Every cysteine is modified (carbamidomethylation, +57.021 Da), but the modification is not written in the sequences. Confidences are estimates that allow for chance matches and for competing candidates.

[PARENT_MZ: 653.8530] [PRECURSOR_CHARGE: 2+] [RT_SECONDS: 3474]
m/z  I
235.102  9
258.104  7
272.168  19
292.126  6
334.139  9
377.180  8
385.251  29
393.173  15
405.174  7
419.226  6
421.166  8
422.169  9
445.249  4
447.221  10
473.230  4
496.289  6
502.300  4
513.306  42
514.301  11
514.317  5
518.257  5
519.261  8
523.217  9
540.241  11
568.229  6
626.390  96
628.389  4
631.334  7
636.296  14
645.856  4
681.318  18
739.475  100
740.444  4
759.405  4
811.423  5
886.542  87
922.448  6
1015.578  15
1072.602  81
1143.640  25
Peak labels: 272.17 (y(2) +PR); 385.25 (y(3) +I); 513.31 (y(4) +Q); 626.39 (y(5) +L); 739.48 (y(6) +L); 886.54 (y(7) +F); 1015.58 (y(8) +E); 1072.60 (y(9) +G); 1143.64 (y(10) +A); 235.10 (b(2) +YA); 292.13 (b(3) +G); 421.17 (b(4) +E); 568.23 (b(5) +F); 681.32 (b(6) +L); 922.45 (b(8) +LQ); 496.29 (y(4)-17); 393.17 (a(4)); 540.24 (a(5)); 258.10 (int(AGE)); 405.17 (int(AGEF)); 447.22 (int(GEFL))
Candidate peptides:
1) YAGEFLLQIPR, probability 99%
Molecular formula: C62H95N15O16
Monoisotopic mass: 1305.7081 Da
Precursor error: -12.8 ppm
Intensity explained: 83%
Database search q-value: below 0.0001
Measured neutral mass: 1305.691 Da
Residues whose order the peaks leave open: P10-R11

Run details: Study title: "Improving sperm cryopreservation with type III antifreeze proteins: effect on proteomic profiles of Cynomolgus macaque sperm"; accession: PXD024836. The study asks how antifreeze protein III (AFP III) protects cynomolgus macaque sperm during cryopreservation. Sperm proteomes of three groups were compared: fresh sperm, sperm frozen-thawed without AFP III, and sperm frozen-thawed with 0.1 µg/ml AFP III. The sample: organism: Macaca fascicularis; material: sperm. Proteolysis was carried out with trypsin. For these measurements the instrument was timsTOF Pro.